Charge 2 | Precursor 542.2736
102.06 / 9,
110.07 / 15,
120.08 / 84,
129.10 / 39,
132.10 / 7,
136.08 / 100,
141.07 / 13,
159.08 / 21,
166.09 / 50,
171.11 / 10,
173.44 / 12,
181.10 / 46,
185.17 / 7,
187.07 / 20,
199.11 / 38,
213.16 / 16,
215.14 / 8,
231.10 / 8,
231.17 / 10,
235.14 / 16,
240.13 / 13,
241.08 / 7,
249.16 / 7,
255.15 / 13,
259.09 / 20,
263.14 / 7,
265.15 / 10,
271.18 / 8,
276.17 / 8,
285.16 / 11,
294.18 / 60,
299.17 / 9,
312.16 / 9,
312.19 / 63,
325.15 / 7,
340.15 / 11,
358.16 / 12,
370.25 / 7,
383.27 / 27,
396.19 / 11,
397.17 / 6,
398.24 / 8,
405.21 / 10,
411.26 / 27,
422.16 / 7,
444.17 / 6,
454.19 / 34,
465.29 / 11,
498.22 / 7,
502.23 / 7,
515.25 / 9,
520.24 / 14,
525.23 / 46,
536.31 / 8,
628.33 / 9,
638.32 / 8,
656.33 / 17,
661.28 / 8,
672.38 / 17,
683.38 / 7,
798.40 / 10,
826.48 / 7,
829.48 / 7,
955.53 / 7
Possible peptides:
1. EEVGGAIYVF: 90%
2. LTPNTEYVF: 5%
Molecular formula: C51H74N10O16
Calculated mass: 1082.5284 Da
Matched intensity: 40%
Peak annotations (first sequence):
- a1, 102.06
- immonium F, 120.08
- immonium Y, 136.08
- y1, 166.09
- a2, 231.10
- b2-H2O, 241.08
- b2, 259.09
- y2, 265.15
- internal VGGA, 285.16
- internal GGAI, 299.17
- b3-H2O, 340.15
- b3, 358.16
- b4-H2O, 397.17
- internal GAIY, 405.21
- b5-H2O, 454.19
- b6-H2O, 525.23
- a7, 628.33
- b7-H2O, 638.32
- b7, 656.33

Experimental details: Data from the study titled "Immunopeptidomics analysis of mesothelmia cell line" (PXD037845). This one is from Homo sapiens. There was no protease digestion in this experiment. Mass spectrometer used: Orbitrap Fusion.